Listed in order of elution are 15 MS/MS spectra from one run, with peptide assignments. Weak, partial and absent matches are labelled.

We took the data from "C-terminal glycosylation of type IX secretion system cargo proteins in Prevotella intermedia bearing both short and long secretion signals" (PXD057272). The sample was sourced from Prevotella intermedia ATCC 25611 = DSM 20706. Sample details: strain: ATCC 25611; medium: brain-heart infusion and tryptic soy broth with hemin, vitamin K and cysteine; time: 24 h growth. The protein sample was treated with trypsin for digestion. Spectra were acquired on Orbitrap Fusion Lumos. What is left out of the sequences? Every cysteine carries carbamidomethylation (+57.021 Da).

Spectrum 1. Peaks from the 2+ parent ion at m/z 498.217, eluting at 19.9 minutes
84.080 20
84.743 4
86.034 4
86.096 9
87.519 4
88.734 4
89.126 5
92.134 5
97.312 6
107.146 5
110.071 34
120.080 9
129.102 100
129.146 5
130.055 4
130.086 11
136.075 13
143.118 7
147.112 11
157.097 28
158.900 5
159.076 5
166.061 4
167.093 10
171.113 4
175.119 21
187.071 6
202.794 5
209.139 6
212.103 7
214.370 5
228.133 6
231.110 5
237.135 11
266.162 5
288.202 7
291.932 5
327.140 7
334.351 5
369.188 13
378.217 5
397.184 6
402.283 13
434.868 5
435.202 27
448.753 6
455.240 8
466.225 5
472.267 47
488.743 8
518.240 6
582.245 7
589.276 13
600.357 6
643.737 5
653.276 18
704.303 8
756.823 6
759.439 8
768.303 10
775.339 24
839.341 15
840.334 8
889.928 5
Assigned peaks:
* 175.12 = y1
* 435.20 = y3
* 582.25 = y4
* 653.28 = y5
* 327.14 = y5++
* 768.30 = y6
* 839.34 = y7
* 157.10 = b2
* 228.13 = b3
* 518.24 = y4-CH4SO
* 589.28 = y5-CH4SO
* 704.30 = y6-CH4SO
* 775.34 = y7-CH4SO
* 129.10 = a2
Rank 1: GVADAM[Oxidation]PM[Dioxidation]R
Confidence in the match: probable, 90%
Close rivals: nothing close
Monoisotopic mass: 994.4212 Da

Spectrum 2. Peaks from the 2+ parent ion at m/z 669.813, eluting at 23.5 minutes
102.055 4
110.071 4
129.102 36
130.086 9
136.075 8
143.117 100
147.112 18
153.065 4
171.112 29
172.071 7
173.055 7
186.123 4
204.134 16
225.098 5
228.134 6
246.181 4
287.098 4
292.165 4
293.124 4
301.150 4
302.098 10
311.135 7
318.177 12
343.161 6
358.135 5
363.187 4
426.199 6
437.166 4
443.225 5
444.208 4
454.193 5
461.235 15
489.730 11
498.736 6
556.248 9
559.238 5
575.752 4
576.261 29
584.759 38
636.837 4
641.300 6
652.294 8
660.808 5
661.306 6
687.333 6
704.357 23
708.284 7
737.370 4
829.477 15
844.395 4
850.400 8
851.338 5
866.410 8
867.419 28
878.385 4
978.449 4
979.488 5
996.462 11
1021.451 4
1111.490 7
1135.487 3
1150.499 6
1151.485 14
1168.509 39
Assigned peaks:
* 147.11 = y1
* 204.13 = y2
* 318.18 = y3
* 461.24 = y4
* 576.26 = y5
* 704.36 = y6
* 867.42 = y7
* 996.46 = y8
* 498.74 = y8++
* 1111.49 = y9
* 556.25 = y9++
* 1168.51 = y10
* 584.76 = y10++
* 641.30 = y11++
* 171.11 = b2
* 228.13 = b3
* 343.16 = b4
* 878.39 = b8
* 1021.45 = b9
* 1135.49 = b10
* 129.10 = y1-H2O
* 130.09 = y1-NH3
* 186.12 = y2-H2O
* 301.15 = y3-NH3
* 443.23 = y4-H2O
* 444.21 = y4-NH3
* 559.24 = y5-NH3
* 687.33 = y6-NH3
* 850.40 = y7-NH3
* 978.45 = y8-H2O
* 489.73 = y8-H2O++
* 1150.50 = y10-H2O
* 1151.49 = y10-NH3
* 575.75 = y10-H2O++
* 454.19 = b5-H2O
* 143.12 = a2
* 660.81 = prec-H2O++
* 172.07 = int(NG)
* 173.06 = int(GD)
* 292.17 = int(YK)
* 302.10 = int(GDE)
* 102.06 = imm E
* 136.08 = imm Y
* 661.31 = prec-H2O++ 13C
Rank 1: GIGDEYKDE[Methyl]NGK
Confidence in the match: probable, 90%
Close rivals: nothing close
Monoisotopic mass: 1337.6099 Da

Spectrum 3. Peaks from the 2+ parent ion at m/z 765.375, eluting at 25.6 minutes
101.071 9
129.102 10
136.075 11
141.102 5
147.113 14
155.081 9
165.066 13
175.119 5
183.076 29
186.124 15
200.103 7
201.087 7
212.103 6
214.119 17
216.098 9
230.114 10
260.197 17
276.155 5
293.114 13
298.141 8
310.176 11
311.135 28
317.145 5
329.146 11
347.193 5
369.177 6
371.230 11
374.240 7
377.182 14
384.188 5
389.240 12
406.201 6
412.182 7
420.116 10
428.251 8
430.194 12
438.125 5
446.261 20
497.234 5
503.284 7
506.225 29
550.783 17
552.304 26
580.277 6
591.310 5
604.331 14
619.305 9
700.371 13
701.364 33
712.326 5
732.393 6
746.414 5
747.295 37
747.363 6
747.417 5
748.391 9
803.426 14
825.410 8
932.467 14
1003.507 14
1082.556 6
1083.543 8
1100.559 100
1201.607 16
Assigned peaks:
* 147.11 = y1
* 276.16 = y2
* 389.24 = y3
* 503.28 = y4
* 604.33 = y5
* 732.39 = y6
* 803.43 = y7
* 932.47 = y8
* 1003.51 = y9
* 1100.56 = y10
* 550.78 = y10++
* 1201.61 = y11
* 201.09 = b2
* 329.15 = b3
* 430.19 = b4
* 129.10 = y1-H2O
* 371.23 = y3-H2O
* 1082.56 = y10-H2O
* 183.08 = b2-H2O
* 311.14 = b3-H2O
* 412.18 = b4-H2O
* 580.28 = b6-H2O
* 200.10 = int(AQ)
* 212.10 = int(QT-H2O)
* 216.10 = int(SQ)
* 230.11 = int(QT)
* 298.14 = int(PAE)
* 317.15 = int(SQT)
* 369.18 = int(PAEA)
* 497.23 = int(PAEAQ)
* 101.07 = imm Q
Rank 1: [Acetyl]-ASQTPAEAQTNLEK
Confidence in the match: likely, 80%
Close rivals: nothing close

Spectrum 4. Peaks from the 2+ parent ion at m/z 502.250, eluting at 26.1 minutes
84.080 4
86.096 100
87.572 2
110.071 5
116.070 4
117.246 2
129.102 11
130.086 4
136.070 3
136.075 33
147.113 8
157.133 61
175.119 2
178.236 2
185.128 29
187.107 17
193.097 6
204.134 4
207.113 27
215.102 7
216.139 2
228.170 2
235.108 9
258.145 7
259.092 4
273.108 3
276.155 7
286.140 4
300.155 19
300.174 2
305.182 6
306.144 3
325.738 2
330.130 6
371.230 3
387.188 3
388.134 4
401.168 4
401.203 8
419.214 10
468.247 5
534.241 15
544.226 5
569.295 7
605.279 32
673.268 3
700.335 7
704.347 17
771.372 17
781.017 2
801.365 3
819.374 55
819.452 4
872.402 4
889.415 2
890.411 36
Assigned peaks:
* 147.11 = y1
* 276.16 = y2
* 419.21 = y3
* 534.24 = y4
* 605.28 = y5
* 704.35 = y6
* 819.37 = y7
* 890.41 = y8
* 185.13 = b2
* 300.16 = b3
* 129.10 = y1-H2O
* 130.09 = y1-NH3
* 258.15 = y2-H2O
* 401.20 = y3-H2O
* 801.37 = y7-H2O
* 872.40 = y8-H2O
* 157.13 = a2
* 187.11 = int(DV-CO)
* 215.10 = int(DV)
* 259.09 = int(DE[Methyl])
* 273.11 = int(E[Methyl]E)
* 286.14 = int(ADV)
* 330.13 = int(ADE[Methyl])
* 388.13 = int(DE[Methyl]E)
* 401.17 = int(DVAD)
* 84.08 = imm K-NH3
* 86.10 = imm L/I
Rank 1: LADVADE[Methyl]EK
Confidence in the match: probable, 90%
Close rivals: nothing close
Monoisotopic mass: 1002.4870 Da

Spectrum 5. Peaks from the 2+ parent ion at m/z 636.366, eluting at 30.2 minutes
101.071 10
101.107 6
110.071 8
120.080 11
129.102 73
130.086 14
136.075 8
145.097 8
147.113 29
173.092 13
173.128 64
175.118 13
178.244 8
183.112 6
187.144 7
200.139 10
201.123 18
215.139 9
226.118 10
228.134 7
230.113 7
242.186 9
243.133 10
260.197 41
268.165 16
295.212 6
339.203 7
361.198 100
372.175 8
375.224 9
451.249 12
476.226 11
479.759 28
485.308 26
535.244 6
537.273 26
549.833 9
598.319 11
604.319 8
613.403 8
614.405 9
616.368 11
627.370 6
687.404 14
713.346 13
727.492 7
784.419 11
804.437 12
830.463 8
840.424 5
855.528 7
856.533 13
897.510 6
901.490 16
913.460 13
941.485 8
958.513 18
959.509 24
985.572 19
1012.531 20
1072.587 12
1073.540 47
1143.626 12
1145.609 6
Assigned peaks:
* 147.11 = y1
* 260.20 = y2
* 375.22 = y3
* 616.37 = y6
* 687.40 = y7
* 830.46 = y8
* 959.51 = y9
* 1072.59 = y10
* 1143.63 = y11
* 200.14 = b2
* 784.42 = b8
* 897.51 = b9
* 1012.53 = b10
* 129.10 = y1-H2O
* 130.09 = y1-NH3
* 242.19 = y2-H2O
* 183.11 = b2-NH3
* 295.21 = b3-H2O
* 101.11 = a1
Rank 1: KAIEE[Methyl]AGAIDLK
Confidence in the match: probable, 85%
Close rivals: nothing close
Monoisotopic mass: 1270.7133 Da

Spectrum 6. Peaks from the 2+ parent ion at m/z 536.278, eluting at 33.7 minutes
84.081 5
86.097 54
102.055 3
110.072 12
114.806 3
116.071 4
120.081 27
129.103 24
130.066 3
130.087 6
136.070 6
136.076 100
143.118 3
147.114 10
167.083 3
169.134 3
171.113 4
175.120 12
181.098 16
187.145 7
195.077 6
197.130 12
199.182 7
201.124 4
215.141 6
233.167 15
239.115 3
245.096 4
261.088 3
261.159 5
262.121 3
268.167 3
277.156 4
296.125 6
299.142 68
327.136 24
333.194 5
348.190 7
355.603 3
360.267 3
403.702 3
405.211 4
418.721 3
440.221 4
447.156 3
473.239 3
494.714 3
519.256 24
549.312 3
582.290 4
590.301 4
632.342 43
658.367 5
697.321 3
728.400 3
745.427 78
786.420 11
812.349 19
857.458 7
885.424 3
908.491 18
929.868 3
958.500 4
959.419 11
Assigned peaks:
* 175.12 = y1
* 405.21 = y3
* 519.26 = y4
* 632.34 = y5
* 745.43 = y6
* 908.49 = y7
* 327.14 = b2
* 440.22 = b3
* 728.40 = y6-NH3
* 299.14 = a2
* 277.16 = int(YL)
* 86.10 = imm L/I
* 136.08 = imm Y
Rank 1: YYLINSE[Methyl]R
Confidence in the match: probable, 90%
Close rivals: nothing close
Monoisotopic mass: 1070.5397 Da

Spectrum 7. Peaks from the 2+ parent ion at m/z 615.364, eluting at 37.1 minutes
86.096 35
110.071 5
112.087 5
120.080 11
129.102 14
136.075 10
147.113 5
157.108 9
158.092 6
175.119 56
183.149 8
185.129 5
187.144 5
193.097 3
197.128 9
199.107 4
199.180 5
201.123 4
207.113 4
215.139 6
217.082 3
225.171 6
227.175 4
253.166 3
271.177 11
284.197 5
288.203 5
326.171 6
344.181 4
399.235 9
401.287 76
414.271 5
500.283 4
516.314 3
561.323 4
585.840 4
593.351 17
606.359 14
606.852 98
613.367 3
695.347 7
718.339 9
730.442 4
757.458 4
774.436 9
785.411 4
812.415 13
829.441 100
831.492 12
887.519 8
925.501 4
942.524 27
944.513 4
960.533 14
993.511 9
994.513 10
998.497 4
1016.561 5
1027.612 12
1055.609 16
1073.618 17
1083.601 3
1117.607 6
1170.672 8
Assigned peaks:
* 175.12 = y1
* 288.20 = y2
* 730.44 = y6
* 831.49 = y7
* 960.53 = y8
* 1073.62 = y9
* 399.24 = b3
* 500.28 = b4
* 613.37 = b5
* 942.52 = b8
* 1055.61 = b9
* 157.11 = y1-H2O
* 158.09 = y1-NH3
* 271.18 = y2-NH3
* 253.17 = b2-NH3
* 925.50 = b8-NH3
* 1027.61 = a9
* 606.36 = prec-H2O++
* 606.85 = prec-NH3++
* 187.14 = int(TI-CO)
* 197.13 = int(TI-H2O)
* 201.12 = int(SL)
* 215.14 = int(TI)
* 326.17 = int(IET-H2O)
* 344.18 = int(IET)
* 86.10 = imm L/I
* 112.09 = imm R-NH3
Rank 1: RIETIE[Methyl]VSLR
Confidence in the match: probable, 85%
Close rivals: nothing close
Monoisotopic mass: 1228.7139 Da

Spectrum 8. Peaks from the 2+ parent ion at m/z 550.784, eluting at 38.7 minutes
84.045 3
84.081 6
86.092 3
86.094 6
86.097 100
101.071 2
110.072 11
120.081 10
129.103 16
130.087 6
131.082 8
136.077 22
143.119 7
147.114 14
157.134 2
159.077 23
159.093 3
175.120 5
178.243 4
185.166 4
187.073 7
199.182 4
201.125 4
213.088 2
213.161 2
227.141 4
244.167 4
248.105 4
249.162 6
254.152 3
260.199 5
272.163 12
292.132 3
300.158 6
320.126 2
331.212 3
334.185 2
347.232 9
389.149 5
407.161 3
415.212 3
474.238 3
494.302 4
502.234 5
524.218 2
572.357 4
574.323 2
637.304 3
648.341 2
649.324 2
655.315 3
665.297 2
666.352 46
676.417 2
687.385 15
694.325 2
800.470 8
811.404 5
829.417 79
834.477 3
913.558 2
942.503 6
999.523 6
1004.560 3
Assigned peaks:
* 147.11 = y1
* 260.20 = y2
* 347.23 = y3
* 494.30 = y4
* 666.35 = y6
* 829.42 = y7
* 415.21 = y7++
* 942.50 = y8
* 999.52 = y9
* 159.08 = b2
* 272.16 = b3
* 129.10 = y1-H2O
* 130.09 = y1-NH3
* 648.34 = y6-H2O
* 649.32 = y6-NH3
* 811.40 = y7-H2O
* 254.15 = b3-H2O
* 131.08 = a2
* 244.17 = a3
* 201.13 = int(SI)
* 292.13 = int(GFS)
* 320.13 = int(N[Deamidated]GF)
* 407.16 = int(N[Deamidated]GFS)
* 84.08 = imm K-NH3
* 86.10 = imm L/I
* 120.08 = imm F
* 136.08 = imm Y
Rank 1: TGIYN[Deamidated]GFSIK
Confidence in the match: confident, 98%
Close rivals: nothing close
Monoisotopic mass: 1099.5550 Da; Protein: ATP-dependent 6-phosphofructokinase (pfkA, A0A0H5BKT5)

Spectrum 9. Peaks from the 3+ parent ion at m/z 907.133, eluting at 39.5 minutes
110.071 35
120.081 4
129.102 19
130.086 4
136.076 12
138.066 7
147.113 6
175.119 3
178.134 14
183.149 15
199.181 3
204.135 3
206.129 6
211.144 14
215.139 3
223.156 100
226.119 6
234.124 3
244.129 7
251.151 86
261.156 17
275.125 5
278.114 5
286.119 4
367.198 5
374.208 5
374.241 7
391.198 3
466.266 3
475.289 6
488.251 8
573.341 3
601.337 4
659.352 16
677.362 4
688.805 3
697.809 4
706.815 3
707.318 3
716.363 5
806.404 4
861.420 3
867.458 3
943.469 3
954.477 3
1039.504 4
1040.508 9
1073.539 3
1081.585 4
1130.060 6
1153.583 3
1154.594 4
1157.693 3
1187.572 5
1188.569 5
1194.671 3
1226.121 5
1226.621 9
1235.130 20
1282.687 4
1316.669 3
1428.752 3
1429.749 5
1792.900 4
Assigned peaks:
* 147.11 = y1
* 261.16 = y2
* 374.24 = y3
* 475.29 = y4
* 677.36 = y5
* 806.40 = y6
* 1040.51 = y8
* 1153.58 = y9
* 1130.06 = y18++
* 1235.13 = y20++
* 251.15 = b2
* 129.10 = y1-H2O
* 130.09 = y1-NH3
* 244.13 = y2-NH3
* 659.35 = y5-H2O
* 1039.50 = y17-H2O++
* 1226.12 = y20-H2O++
* 223.16 = a2
* 183.15 = int(LP-CO)
* 211.14 = int(LP)
* 215.14 = int(TI)
* 278.11 = int(YN)
* 374.21 = int(PIY)
* 391.20 = int(IYN)
* 488.25 = int(PIYN)
* 601.34 = int(PIYNL)
* 716.36 = int(PIYNLD)
* 110.07 = imm H
* 120.08 = imm F
* 136.08 = imm Y
* 1154.59 = y9 13C
* 1226.62 = y20-H2O++ 13C
Rank 1: HLPIYNLDKDNDKISFEW[Oxidation]TINK
Confidence in the match: possible, 40%
Close rivals: nothing close

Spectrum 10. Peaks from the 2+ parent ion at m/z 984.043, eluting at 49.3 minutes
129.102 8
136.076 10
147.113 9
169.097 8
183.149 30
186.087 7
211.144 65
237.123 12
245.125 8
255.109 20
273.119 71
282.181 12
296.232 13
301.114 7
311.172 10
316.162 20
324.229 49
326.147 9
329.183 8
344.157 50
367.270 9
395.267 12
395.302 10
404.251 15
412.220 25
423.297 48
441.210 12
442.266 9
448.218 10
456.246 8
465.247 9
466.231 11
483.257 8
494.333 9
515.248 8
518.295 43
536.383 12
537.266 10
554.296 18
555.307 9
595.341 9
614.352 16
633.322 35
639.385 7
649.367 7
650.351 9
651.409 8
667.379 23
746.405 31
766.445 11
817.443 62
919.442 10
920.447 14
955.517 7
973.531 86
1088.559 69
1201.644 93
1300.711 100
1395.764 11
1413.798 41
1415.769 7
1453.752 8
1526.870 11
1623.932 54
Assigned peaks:
* 147.11 = y1
* 404.25 = y4
* 518.30 = y5
* 633.32 = y6
* 746.41 = y7
* 817.44 = y8
* 973.53 = y10
* 1088.56 = y11
* 1201.64 = y12
* 1300.71 = y13
* 1413.80 = y14
* 1526.87 = y15
* 1623.93 = y16
* 273.12 = b3
* 344.16 = b4
* 441.21 = b5
* 554.30 = b6
* 667.38 = b7
* 766.45 = b8
* 129.10 = y1-H2O
* 955.52 = y10-H2O
* 255.11 = b3-H2O
* 326.15 = b4-H2O
* 537.27 = b6-NH3
* 649.37 = b7-H2O
* 650.35 = b7-NH3
* 245.13 = a3
* 316.16 = a4
* 639.39 = a7
* 169.10 = int(AP)
* 183.15 = int(PL-CO)
* 186.09 = int(NA)
* 211.14 = int(PL)
* 282.18 = int(APL)
* 324.23 = int(PLI)
* 395.27 = int(APLI)
* 423.30 = int(PLIV)
* 536.38 = int(PLIVI)
* 651.41 = int(PLIVID)
Rank 1: ASNAPLIVIDGVALDNTGVK
Confidence in the match: confident, 99%
Close rivals: nothing close
Monoisotopic mass: 1966.0735 Da; Peptide ends: one end was not made by the enzyme

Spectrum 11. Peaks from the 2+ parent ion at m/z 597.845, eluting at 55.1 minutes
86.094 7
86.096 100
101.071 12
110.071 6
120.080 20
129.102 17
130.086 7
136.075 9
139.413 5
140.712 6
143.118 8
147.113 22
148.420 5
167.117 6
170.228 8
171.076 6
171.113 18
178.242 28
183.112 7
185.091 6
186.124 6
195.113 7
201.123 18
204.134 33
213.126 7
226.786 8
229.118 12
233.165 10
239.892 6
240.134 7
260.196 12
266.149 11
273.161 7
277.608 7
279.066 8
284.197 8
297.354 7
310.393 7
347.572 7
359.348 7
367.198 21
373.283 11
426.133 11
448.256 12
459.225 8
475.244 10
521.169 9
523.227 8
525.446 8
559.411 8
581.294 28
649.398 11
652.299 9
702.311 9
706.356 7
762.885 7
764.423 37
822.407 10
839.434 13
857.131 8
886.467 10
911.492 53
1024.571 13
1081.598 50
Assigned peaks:
* 147.11 = y1
* 260.20 = y2
* 373.28 = y3
* 649.40 = y5
* 764.42 = y6
* 911.49 = y7
* 1024.57 = y8
* 1081.60 = y9
* 171.11 = b2
* 284.20 = b3
* 822.41 = b7
* 129.10 = y1-H2O
* 130.09 = y1-NH3
* 143.12 = a2
* 279.07 = int(DM[Dioxidation])
* 426.13 = int(FDM[Dioxidation])
* 86.10 = imm L/I
* 120.08 = imm F
Rank 1: IGLFDM[Dioxidation]ILLK
Confidence in the match: probable, 85%
Close rivals: nothing close
Monoisotopic mass: 1193.6730 Da

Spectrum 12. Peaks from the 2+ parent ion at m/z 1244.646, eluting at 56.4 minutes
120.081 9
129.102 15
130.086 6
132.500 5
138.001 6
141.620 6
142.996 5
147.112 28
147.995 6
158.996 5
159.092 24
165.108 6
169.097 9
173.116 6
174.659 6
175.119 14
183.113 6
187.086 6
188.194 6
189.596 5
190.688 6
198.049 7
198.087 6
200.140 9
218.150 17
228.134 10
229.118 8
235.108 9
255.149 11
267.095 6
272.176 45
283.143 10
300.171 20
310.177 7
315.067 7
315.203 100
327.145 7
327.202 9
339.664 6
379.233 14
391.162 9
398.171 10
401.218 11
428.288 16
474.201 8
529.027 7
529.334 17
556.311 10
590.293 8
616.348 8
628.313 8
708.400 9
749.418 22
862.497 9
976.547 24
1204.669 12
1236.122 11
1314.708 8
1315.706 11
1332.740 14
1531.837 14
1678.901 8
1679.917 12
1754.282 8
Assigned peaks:
* 147.11 = y1
* 218.15 = y2
* 315.20 = y3
* 428.29 = y4
* 529.33 = y5
* 749.42 = y7
* 862.50 = y8
* 976.55 = y9
* 1531.84 = y14
* 300.17 = b2
* 401.22 = b3
* 129.10 = y1-H2O
* 130.09 = y1-NH3
* 200.14 = y2-H2O
* 1314.71 = y12-NH3
* 628.31 = b6-H2O
* 272.18 = a2
* 169.10 = int(PA)
* 228.13 = int(NI)
* 235.11 = int(FS)
* 398.17 = int(SYF)
* 120.08 = imm F
* 159.09 = imm W
* 1315.71 = y12-NH3 13C
Rank 1: WLTSASYFSLQNINLGYTLPAK selected as M+1
Confidence in the match: possible, 60%
Close rivals: WLTSASYFSLQN[Deamidated]INLGYTLPAK (unlikely, 25%)
Protein: SusC/RagA family protein (CUB97_06180, A0A2M8M9J5)

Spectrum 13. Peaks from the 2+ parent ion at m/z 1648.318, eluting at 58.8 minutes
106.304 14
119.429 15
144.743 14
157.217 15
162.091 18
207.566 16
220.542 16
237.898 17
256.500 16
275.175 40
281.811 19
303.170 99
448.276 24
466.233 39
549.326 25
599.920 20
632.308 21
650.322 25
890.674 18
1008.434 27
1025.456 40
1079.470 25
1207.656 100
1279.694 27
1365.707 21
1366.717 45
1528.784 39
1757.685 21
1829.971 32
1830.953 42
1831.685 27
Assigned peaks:
* 448.28 = y4
* 549.33 = y5
* 1207.66 = y11
* 1528.78 = y14
* 303.17 = b2
* 466.23 = b3
* 1025.46 = b8
* 650.32 = b5-H2O
* 1008.43 = b8-NH3
* 1079.47 = b9-NH3
* 275.18 = a2
Rank 1: [Delta:H(2)C(2)]-IYYTTNNEAPTTASTLYSAPFELTATTTVK
Confidence in the match: possible, 40%
Close rivals: nothing close

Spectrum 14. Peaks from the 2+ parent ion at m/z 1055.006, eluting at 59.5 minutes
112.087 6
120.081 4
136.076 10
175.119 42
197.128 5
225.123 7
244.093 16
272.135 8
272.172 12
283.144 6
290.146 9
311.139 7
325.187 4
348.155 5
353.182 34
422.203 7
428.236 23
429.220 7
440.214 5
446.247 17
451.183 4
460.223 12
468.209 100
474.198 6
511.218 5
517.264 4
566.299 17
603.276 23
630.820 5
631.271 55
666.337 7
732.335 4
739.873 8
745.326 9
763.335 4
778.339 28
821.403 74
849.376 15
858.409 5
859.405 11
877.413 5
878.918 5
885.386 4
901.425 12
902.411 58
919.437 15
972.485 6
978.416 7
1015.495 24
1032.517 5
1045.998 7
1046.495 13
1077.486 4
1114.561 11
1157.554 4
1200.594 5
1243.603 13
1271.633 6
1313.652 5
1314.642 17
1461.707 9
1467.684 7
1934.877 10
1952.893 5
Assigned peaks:
* 175.12 = y1
* 290.15 = y2
* 446.25 = y3
* 902.41 = y7
* 1015.50 = y8
* 1114.56 = y9
* 1243.60 = y10
* 1314.64 = y11
* 1461.71 = y12
* 1934.88 = b16
* 272.14 = y2-H2O
* 428.24 = y3-H2O
* 429.22 = y3-NH3
* 885.39 = y7-NH3
* 225.12 = b2-NH3
* 353.18 = b3-NH3
* 468.21 = b4-NH3
* 631.27 = b5-NH3
* 778.34 = b6-NH3
* 849.38 = b7-NH3
* 978.42 = b8-NH3
* 1077.49 = b9-NH3
* 901.43 = b15-H2O++
* 1046.00 = prec-H2O++
* 1046.50 = prec-NH3++
* 244.09 = int(QD)
* 283.14 = int(YF-CO)
* 311.14 = int(YF)
* 348.16 = int(FAE)
* 511.22 = int(YFAE)
* 112.09 = imm R-NH3
* 120.08 = imm F
* 136.08 = imm Y
Rank 1: QLQDYFAEVLPD[Dehydrated]FDRDR
Confidence in the match: possible, 50%
Close rivals: QLQDYFAEVLPDFD[Dehydrated]RDR (unlikely, 35%)

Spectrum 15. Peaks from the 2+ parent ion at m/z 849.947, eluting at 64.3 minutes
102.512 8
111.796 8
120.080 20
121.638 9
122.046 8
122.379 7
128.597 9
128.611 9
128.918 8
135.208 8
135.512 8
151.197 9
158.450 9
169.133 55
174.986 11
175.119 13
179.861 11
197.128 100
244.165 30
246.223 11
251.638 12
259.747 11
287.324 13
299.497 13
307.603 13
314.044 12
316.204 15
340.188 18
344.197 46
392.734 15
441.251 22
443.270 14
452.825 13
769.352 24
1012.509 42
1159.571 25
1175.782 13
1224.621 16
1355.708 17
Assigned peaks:
* 244.17 = y2
* 1012.51 = y8
* 1159.57 = y9
* 1355.71 = y11
* 197.13 = b2
* 344.20 = b3
* 441.25 = b4
* 169.13 = a2
* 316.20 = a3
* 340.19 = int(PLE)
* 769.35 = int(PLEWQD)
* 120.08 = imm F
Rank 1: [Delta:H(2)C(2)]-LGFPVFPLEWQDPK
Confidence in the match: possible, 40%
Close rivals: nothing close